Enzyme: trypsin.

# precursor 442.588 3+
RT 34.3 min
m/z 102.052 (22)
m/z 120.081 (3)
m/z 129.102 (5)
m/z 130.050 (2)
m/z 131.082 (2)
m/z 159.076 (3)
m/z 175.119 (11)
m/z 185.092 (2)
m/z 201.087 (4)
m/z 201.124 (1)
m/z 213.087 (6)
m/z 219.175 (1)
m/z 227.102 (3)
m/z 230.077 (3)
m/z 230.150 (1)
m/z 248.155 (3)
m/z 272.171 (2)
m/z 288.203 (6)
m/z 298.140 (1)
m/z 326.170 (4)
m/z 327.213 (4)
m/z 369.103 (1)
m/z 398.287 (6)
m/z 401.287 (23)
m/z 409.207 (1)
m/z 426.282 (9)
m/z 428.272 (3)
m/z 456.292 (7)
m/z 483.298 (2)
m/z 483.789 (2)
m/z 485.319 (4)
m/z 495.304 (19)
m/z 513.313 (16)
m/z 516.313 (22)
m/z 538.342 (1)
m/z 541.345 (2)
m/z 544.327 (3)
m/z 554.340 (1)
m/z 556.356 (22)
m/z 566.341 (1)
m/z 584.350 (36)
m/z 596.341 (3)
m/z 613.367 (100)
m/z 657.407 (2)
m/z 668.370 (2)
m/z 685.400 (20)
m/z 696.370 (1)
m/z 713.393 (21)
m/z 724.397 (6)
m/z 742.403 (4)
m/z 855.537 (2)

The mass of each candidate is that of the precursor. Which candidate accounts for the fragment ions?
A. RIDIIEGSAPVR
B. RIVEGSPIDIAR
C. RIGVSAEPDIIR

Answer: C
The matched b and y ions number 1 for A, 1 for B and 11 for C.

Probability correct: 99%
Assigned peaks: int. SA-CO at 131.08, int. SA at 159.08, y1 at 175.12, int. PD-CO at 185.09, int. AE at 201.09, int. PD at 213.09, int. EP at 227.10, b5-H2O(2+) at 248.16, y2 at 288.20, int. AEP at 298.14, int. PDI at 326.17, b3 at 327.21, a4 at 398.29, y3 at 401.29, b4 at 426.28, a5 at 485.32, b5-H2O at 495.30, b5 at 513.31, y4 at 516.31, a6 at 556.36, b6-H2O at 566.34, b6 at 584.35, y5-NH3 at 596.34, y5 at 613.37, a7 at 685.40, b7-NH3 at 696.37, b7 at 713.39, y6-H2O at 724.40, y6 at 742.40